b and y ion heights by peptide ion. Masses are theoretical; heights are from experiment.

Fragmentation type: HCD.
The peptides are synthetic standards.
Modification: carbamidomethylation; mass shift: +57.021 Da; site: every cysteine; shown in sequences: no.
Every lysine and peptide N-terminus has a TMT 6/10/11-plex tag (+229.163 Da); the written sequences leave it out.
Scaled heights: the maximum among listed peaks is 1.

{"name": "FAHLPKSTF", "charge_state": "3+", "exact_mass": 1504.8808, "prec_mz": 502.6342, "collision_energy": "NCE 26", "msms": [[166.086,0.02,"y1"],[293.171,0.53,"b3^2+"],[349.713,0.24,"b4^2+"],[377.239,0.01,"b1"],[404.742,0.29,"y5^2+"],[448.276,0.11,"b2"],[461.284,0.13,"y6^2+"],[576.868,0.03,"b6^2+"],[585.335,0.70,"b3"],[698.419,0.23,"b4"],[711.424,0.04,"y4"],[808.477,1.00,"y5"],[921.561,0.05,"y6"]]}

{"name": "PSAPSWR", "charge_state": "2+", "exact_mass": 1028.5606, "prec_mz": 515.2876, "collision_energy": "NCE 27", "msms": [[175.119,1.00,"y1"],[361.198,0.07,"y2"],[414.255,0.19,"b2"],[485.292,0.76,"b3"],[545.283,0.26,"y4"],[582.345,0.05,"b4"],[616.320,0.09,"y5"],[669.377,0.67,"b5"],[703.352,0.12,"y6"],[855.456,0.29,"b6"]]}

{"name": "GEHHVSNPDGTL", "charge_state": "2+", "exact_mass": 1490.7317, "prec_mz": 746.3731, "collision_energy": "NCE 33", "msms": [[416.234,0.17,"b2"],[438.730,0.16,"b6^2+"],[495.751,0.81,"b7^2+"],[502.251,1.00,"y5"],[544.278,0.14,"b8^2+"],[553.293,0.57,"b3"],[601.791,0.89,"b9^2+"],[616.294,0.14,"y6"],[630.302,0.31,"b10^2+"],[680.826,0.23,"b11^2+"],[690.352,0.66,"b4"],[789.421,0.59,"b5"],[876.453,0.23,"b6"],[990.495,0.79,"b7"]]}

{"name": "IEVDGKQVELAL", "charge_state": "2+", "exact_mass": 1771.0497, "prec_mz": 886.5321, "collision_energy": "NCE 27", "msms": [[203.139,0.01,"y2"],[343.254,0.20,"b1"],[472.297,0.14,"b2"],[550.839,0.05,"b6^2+"],[571.365,0.08,"b3"],[614.869,0.09,"b7^2+"],[664.403,0.28,"b8^2+"],[686.392,0.45,"b4"],[728.924,0.72,"b9^2+"],[743.414,0.01,"b5"],[785.466,0.88,"b10^2+"],[820.985,1.00,"b11^2+"],[1086.672,0.17,"y8"],[1201.699,0.02,"y9"],[1300.767,0.02,"y10"],[1429.810,0.01,"y11"]]}

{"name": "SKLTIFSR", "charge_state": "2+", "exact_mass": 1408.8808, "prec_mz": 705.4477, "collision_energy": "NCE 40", "msms": [[175.119,0.93,"y1"],[262.151,0.18,"y2"],[317.202,0.15,"b1"],[409.219,0.16,"y3"],[444.800,1.00,"b4^2+"],[501.342,0.57,"b5^2+"],[522.303,0.15,"y4"],[547.350,0.06,"y7^2+"],[574.876,0.37,"b6^2+"],[618.392,0.22,"b7^2+"],[623.351,0.17,"y5"],[674.460,0.28,"b2"],[736.435,0.16,"y6"],[787.544,0.22,"b3"],[888.592,0.42,"b4"],[1001.676,0.22,"b5"],[1093.693,0.08,"y7"],[1148.744,0.15,"b6"]]}